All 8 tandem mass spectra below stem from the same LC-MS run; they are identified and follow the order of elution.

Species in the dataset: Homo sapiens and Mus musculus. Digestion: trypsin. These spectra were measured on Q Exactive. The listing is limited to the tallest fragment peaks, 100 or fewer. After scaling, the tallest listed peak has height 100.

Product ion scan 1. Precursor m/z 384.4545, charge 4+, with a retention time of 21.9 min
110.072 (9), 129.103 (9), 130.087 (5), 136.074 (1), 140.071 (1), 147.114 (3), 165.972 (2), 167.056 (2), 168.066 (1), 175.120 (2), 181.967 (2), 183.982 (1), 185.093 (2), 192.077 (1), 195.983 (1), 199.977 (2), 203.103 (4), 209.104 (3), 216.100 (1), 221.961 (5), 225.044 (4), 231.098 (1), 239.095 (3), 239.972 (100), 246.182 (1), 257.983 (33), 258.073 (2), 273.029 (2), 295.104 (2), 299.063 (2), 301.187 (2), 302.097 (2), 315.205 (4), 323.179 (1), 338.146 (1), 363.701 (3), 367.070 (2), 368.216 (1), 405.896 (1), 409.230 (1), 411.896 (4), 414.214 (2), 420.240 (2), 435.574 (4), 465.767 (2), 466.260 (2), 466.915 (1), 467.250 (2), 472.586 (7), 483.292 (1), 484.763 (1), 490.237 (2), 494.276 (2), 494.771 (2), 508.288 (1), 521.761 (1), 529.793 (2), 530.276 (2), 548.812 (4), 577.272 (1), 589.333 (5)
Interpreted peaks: 147.114 y1, 246.182 y2, 589.333 y5, 363.701 y6++, 420.240 y7++, 484.763 y8++, 548.812 y9++, 411.896 y10+++, 435.574 y11+++, 231.098 b2, 129.103 y1-H2O, 130.087 y1-NH3, 203.103 a2, 110.072 imm. H
Sequences that fit:
1. TEAHKEIHSQQVK [secure, 99%]
Cleavages seen: 9 of 12
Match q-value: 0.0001
Order taken from the database: T1-E2, S9-Q11

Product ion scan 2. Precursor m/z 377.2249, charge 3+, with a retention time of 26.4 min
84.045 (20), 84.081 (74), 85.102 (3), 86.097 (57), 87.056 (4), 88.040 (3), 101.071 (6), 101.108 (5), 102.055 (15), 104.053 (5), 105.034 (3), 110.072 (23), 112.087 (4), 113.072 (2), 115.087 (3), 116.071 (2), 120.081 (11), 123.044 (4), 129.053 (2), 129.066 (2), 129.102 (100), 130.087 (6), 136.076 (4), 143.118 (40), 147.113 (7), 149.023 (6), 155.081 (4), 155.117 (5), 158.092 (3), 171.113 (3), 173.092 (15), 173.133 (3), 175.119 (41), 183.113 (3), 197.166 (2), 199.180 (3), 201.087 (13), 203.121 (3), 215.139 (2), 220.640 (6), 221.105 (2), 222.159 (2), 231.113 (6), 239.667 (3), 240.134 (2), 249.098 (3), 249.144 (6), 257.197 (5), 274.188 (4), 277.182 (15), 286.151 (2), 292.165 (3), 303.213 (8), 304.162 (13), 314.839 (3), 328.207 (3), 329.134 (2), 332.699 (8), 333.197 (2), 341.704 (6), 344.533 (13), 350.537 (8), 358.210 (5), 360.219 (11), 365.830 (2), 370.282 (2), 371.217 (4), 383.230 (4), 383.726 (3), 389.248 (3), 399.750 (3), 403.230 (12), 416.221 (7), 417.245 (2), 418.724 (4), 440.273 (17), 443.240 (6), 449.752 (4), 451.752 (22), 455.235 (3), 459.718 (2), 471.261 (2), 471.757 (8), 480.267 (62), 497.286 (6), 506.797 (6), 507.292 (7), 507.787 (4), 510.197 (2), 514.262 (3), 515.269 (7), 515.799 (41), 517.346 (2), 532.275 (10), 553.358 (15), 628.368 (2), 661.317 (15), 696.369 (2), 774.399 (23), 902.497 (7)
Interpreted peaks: 175.119 y1, 304.162 y2, 403.230 y3, 532.275 y4, 661.317 y5, 774.399 y6, 902.497 y7, 451.752 y7++, 515.799 y8++, 158.092 y1-NH3, 286.151 y2-H2O, 514.262 y4-H2O, 443.240 y7-NH3++, 506.797 y8-H2O++, 371.217 precursor-H2O+++, 370.282 KKL internal, 84.045 imm. E-H2O, 84.081 imm. K-NH3, 86.097 imm. L/I, 101.108 imm. K, 102.055 imm. E, 112.087 imm. R-NH3
Sequences that fit:
1. VKKLEEVER [secure, 99%]
Cleavages seen: 8 of 8
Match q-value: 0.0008
Order taken from the database: none

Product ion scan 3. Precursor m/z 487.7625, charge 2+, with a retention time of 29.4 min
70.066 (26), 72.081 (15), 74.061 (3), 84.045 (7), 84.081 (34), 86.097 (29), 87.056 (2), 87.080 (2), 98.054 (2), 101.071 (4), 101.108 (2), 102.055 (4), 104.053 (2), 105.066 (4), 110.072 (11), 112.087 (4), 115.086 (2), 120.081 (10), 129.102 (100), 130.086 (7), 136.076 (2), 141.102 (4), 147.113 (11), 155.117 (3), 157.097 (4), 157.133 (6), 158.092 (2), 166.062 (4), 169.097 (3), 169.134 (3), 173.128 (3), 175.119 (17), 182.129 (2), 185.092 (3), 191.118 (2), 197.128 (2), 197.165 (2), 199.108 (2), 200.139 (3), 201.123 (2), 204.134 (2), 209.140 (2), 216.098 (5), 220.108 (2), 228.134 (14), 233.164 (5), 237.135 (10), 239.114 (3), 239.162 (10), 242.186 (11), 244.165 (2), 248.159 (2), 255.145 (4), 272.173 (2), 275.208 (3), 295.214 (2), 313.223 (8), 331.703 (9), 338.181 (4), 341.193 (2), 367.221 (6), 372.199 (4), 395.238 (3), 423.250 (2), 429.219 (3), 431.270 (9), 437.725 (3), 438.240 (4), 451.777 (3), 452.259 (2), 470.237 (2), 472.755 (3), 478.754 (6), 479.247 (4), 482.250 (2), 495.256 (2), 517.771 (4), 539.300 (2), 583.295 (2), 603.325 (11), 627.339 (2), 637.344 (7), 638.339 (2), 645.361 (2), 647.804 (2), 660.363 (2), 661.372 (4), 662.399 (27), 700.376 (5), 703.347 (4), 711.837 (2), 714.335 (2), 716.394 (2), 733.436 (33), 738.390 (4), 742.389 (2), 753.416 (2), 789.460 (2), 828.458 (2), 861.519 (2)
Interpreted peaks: 175.119 y1, 272.173 y2, 603.325 y5, 216.098 b2, 372.199 b3, 703.347 b6, 158.092 y1-NH3, 255.145 y2-NH3, 341.193 y3-H2O, 478.754 precursor-H2O++, 479.247 precursor-NH3++, 70.066 imm. P, 84.045 imm. Q-NH3, 101.071 imm. Q, 112.087 imm. R-NH3, 120.081 imm. F
Sequences that fit:
1. SQRPFSPR [probable, 85%]
Cleavages seen: 4 of 7
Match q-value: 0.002
Organism: Homo sapiens
Order taken from the database: S1-Q2, P4-S6

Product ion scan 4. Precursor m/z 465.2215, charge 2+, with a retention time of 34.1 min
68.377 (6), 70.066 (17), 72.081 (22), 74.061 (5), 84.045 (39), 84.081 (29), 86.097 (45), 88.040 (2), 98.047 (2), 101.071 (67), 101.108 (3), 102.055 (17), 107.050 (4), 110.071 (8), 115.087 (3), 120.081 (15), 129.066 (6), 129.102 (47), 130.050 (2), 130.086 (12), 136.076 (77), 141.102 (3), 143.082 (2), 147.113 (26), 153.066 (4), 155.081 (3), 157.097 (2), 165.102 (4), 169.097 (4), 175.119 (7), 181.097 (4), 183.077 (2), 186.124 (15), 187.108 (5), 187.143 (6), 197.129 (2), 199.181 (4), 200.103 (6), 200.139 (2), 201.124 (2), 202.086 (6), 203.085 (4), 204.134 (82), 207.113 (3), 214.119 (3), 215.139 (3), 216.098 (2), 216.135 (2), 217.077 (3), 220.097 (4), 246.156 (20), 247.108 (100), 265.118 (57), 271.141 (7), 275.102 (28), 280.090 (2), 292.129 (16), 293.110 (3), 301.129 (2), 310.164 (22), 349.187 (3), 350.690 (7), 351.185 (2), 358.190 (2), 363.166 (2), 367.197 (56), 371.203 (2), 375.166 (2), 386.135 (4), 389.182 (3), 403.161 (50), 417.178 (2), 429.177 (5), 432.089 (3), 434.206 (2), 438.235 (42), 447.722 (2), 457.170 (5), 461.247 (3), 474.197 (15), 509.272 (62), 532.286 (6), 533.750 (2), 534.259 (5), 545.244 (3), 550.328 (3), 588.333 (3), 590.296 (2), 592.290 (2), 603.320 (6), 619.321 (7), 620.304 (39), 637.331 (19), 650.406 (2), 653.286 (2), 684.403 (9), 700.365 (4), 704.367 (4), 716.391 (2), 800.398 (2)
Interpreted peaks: 147.113 y1, 204.134 y2, 367.197 y3, 438.235 y4, 509.272 y5, 637.331 y6, 800.398 y7, 293.110 b2, 129.102 y1-H2O, 130.086 y1-NH3, 186.124 y2-H2O, 187.108 y2-NH3, 349.187 y3-H2O, 620.304 y6-NH3, 275.102 b2-H2O, 403.161 b3-H2O, 474.197 b4-H2O, 102.055 a1, 265.118 a2, 115.087 AA-CO internal, 143.082 AA internal, 200.103 QA internal, 271.141 QAA internal, 292.129 YQ internal, 363.166 YQA internal, 434.206 YQAA internal, 84.045 imm. E-H2O, 84.081 imm. K-NH3, 101.071 imm. Q, 101.108 imm. K, 136.076 imm. Y
Sequences that fit:
1. EYQAAYGK [secure, 99%]
Cleavages seen: 7 of 7
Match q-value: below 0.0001
Organism: Homo sapiens
Order taken from the database: none

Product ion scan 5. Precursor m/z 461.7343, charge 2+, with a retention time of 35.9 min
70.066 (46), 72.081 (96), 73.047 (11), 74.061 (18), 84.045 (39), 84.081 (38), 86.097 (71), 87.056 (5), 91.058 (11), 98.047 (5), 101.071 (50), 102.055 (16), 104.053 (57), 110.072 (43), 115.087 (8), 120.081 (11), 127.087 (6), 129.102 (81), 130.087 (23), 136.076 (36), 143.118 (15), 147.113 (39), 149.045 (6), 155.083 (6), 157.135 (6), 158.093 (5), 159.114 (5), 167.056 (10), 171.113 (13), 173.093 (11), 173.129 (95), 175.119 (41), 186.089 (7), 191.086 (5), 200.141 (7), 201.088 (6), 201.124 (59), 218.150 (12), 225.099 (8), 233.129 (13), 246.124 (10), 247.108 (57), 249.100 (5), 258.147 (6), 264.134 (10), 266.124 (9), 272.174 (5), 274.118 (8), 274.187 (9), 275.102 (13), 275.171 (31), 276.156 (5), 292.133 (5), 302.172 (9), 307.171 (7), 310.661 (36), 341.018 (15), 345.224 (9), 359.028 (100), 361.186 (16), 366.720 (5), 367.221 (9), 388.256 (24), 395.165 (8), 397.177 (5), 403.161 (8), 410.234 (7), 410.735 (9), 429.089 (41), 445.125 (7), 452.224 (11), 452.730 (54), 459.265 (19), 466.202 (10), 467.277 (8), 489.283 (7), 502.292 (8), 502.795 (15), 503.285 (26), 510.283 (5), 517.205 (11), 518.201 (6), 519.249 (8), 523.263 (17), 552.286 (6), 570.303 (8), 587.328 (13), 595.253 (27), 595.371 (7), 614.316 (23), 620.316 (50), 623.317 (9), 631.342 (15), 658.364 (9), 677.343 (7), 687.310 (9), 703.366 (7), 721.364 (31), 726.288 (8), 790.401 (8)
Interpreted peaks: 147.113 y1, 218.150 y2, 275.171 y3, 388.256 y4, 503.285 y5, 631.342 y6, 292.133 b2, 129.102 y1-H2O, 130.087 y1-NH3, 200.141 y2-H2O, 201.124 y2-NH3, 258.147 y3-NH3, 614.316 y6-NH3, 307.171 y6-H2O++, 274.118 b2-H2O, 275.102 b2-NH3, 403.161 b3-NH3, 517.205 b4-H2O, 687.310 b6-H2O, 101.071 a1, 264.134 a2, 452.730 precursor-H2O++, 84.045 imm. Q-NH3, 84.081 imm. K-NH3, 86.097 imm. L/I, 136.076 imm. Y
Sequences that fit:
1. QYQDLGAK [secure, 99%]
Cleavages seen: 6 of 7
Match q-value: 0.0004
Order taken from the database: Q1-Y2
Likely co-fragmented peptide: HQEAEMAQNAVR (3+, m/z 461.89): 175.119 y1, 266.124 b2, 274.187 y2, 345.224 y3, 395.165 b3, 459.265 y4, 466.202 b4, 587.328 y5, 658.364 y6, 726.288 b6

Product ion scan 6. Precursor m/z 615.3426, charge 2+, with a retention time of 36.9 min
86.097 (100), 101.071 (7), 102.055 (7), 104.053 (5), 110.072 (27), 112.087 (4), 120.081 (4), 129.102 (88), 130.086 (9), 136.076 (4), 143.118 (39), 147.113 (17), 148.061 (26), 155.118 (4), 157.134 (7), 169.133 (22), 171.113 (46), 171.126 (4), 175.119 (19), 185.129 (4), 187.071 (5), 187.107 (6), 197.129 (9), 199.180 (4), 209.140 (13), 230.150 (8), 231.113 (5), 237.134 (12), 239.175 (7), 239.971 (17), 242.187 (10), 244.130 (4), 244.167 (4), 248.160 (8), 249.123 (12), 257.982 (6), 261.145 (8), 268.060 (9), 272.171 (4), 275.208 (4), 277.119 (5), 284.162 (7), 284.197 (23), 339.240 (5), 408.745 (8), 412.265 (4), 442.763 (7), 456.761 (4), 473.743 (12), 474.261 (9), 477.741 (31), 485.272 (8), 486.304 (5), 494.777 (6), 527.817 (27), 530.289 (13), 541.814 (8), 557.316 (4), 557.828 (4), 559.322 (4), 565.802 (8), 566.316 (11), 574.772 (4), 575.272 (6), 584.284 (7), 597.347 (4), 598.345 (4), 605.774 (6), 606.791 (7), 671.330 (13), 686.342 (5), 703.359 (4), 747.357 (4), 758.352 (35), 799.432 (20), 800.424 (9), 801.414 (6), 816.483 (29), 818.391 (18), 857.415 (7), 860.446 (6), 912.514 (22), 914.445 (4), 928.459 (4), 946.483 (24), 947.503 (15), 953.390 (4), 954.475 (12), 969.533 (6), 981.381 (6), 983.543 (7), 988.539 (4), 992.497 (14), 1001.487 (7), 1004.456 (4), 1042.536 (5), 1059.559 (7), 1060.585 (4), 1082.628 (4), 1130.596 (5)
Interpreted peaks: 148.061 y1, 261.145 y2, 575.272 y5, 703.359 y6, 818.391 y7, 946.483 y8, 473.743 y8++, 1059.559 y9, 530.289 y9++, 1130.596 y10, 565.802 y10++, 171.113 b2, 284.197 b3, 912.514 b8, 456.761 b8++, 969.533 b9, 485.272 b9++, 1082.628 b10, 541.814 b10++, 686.342 y6-NH3, 928.459 y8-H2O, 1042.536 y9-NH3, 143.118 a2, 86.097 imm. L/I, 101.071 imm. Q, 102.055 imm. E
Sequences that fit:
1. VAIKDKQEGIE [secure, 99%]
Cleavages seen: 9 of 10
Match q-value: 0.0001
Order taken from the database: Q7-E8

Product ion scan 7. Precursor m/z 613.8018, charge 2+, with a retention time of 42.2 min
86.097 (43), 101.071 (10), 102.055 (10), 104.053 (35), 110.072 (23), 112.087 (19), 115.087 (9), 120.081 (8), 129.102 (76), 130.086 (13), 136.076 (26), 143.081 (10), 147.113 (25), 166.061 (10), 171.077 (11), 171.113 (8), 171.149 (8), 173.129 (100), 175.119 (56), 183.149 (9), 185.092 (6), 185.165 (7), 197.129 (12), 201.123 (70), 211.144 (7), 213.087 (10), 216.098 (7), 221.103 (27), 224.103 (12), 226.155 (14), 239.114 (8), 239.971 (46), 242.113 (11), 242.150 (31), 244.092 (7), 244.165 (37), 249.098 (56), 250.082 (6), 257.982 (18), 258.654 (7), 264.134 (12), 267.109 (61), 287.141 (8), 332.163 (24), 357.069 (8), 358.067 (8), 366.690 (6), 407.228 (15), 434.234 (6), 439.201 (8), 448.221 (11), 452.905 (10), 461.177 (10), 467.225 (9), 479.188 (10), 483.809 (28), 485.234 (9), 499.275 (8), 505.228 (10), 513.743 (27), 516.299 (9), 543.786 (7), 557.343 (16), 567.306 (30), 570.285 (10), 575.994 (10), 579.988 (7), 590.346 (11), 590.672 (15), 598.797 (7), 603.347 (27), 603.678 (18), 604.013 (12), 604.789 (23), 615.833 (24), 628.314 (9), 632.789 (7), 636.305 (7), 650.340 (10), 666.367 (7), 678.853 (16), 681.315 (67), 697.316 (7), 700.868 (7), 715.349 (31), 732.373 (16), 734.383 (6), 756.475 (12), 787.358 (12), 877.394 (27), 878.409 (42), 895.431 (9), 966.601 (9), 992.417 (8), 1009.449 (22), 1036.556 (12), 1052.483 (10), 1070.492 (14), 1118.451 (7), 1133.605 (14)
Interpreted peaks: 175.119 y1, 516.299 y4, 732.373 y6, 366.690 y6++, 895.431 y7, 448.221 y7++, 513.743 y8++, 570.285 y9++, 201.123 b2, 332.163 b3, 1052.483 b9, 499.275 y4-NH3, 628.314 y5-NH3, 715.349 y6-NH3, 878.409 y7-NH3, 1009.449 y8-NH3, 505.228 y8-NH3++, 173.129 a2, 604.789 precursor-H2O++, 86.097 imm. L/I, 102.055 imm. E, 104.053 imm. M, 112.087 imm. R-NH3, 136.076 imm. Y
Sequences that fit:
1. SLMYSEANRR [secure, 99%]
Cleavages seen: 6 of 9
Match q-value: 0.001
Organism: Homo sapiens
Order taken from the database: S5-E6, A7-R9

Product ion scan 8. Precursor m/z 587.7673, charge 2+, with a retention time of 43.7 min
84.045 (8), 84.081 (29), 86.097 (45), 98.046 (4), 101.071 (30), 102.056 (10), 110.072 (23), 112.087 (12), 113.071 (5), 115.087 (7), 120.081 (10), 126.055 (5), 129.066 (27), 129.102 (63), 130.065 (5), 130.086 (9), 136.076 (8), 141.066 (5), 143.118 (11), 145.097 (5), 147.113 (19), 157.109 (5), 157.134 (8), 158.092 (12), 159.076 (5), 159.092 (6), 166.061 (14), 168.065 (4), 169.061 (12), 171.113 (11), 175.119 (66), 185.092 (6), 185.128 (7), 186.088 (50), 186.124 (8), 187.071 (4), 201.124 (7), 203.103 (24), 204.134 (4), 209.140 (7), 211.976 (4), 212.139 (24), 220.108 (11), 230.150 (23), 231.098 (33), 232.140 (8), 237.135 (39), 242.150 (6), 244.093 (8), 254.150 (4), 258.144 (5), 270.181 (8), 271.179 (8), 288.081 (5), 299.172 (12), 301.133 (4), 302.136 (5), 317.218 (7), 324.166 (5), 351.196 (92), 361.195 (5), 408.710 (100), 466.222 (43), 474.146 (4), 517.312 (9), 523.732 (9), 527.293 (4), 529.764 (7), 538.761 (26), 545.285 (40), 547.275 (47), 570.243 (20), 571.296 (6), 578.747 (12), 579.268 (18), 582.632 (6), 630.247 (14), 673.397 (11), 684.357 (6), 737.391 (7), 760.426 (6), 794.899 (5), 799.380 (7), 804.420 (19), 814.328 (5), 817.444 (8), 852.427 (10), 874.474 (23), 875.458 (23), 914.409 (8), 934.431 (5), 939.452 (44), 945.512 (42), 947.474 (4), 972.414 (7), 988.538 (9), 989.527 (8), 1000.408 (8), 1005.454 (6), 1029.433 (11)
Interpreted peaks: 175.119 y1, 361.195 y2, 545.285 y4, 351.196 y5++, 408.710 y6++, 466.222 y7++, 523.732 y8++, 129.066 b2, 244.093 b3, 474.146 b5, 630.247 b6, 814.328 b8, 1000.408 b9, 157.109 y1-H2O, 158.092 y1-NH3, 684.357 y5-NH3, 799.380 y6-NH3, 914.409 y7-NH3, 1029.433 y8-NH3, 101.071 a2, 972.414 a9, 112.087 imm. R-NH3, 159.092 imm. W
Sequences that fit:
1. GADDDRPSWR [secure, 99%]
Cleavages seen: 7 of 9
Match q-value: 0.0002
Organism: Homo sapiens
Order taken from the database: G1-A2, P7-S8